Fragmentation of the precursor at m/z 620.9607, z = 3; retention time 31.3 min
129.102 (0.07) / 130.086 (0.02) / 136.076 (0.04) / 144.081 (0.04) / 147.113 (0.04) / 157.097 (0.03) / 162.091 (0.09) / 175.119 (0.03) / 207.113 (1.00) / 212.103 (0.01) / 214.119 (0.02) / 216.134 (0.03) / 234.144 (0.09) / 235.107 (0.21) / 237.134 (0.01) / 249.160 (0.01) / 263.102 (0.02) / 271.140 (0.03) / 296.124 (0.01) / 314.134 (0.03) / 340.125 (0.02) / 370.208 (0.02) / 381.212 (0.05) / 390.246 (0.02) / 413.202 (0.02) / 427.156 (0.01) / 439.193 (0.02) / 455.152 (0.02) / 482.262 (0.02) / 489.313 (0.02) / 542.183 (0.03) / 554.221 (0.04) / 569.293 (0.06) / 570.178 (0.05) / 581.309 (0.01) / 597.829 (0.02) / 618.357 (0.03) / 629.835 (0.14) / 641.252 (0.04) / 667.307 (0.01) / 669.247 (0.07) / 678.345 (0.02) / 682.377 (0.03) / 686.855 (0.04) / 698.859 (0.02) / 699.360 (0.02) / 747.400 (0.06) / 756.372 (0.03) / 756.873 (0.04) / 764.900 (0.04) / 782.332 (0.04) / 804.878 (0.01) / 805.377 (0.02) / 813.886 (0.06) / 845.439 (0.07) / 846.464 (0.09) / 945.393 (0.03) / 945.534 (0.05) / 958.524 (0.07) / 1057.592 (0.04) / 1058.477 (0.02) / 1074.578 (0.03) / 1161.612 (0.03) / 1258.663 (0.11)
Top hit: SFDN[Deamidated]SDHVIYLSTFSK
Estimated confidence: secure
PTMs: deamidation on N4
Formula: C84H121N19O29
Calculated monoisotopic mass: 1859.8578 Da
Error: +1.3 ppm
Intensity explained: 61%
Bonds covered: 13 of 15
Source protein: Aminotransferase, class I (COPRO5265_0556, B5Y814)
Measured neutral mass: 1859.860 Da
Order taken from the database: S1-F2, S5-D6
Identified fragments:
y1-H2O: 129.102
y1-NH3: 130.086
Imm-Y: 136.076
y1: 147.113
a2: 207.113
y2-H2O: 216.134
y2: 234.144
b2: 235.107
internal HV: 237.134
internal FD: 263.102
internal SDH: 340.125
y3: 381.212
internal SDHV: 439.193
internal N[Deamidated]SDH: 455.152
y4: 482.262
y5: 569.293
y10^2: 597.829
y6: 682.377
y12^2: 698.859
y12^2 iso1: 699.360
y13^2: 756.372
y13^2 iso1: 756.873
y14-H2O^2: 804.878
y14-H2O^2 iso1: 805.377
y14^2: 813.886
y7: 845.439
y8: 958.524
y9: 1057.592

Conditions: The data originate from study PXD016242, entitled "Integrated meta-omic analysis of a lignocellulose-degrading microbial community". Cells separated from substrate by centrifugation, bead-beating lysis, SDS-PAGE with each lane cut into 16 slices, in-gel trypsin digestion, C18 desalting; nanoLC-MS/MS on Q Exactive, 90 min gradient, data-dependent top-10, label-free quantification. Sample conditions: organism: SEM1b microbial consortium (Ruminiclostridium thermocellum, Coprothermobacter proteolyticus, Methanothermobacter thermautotrophicus and others); material: cells from culture; medium: spruce cellulose medium; time: 13 h. Proteolytic enzyme: trypsin. Acquisition details: instrument Q Exactive, fragmentation HCD.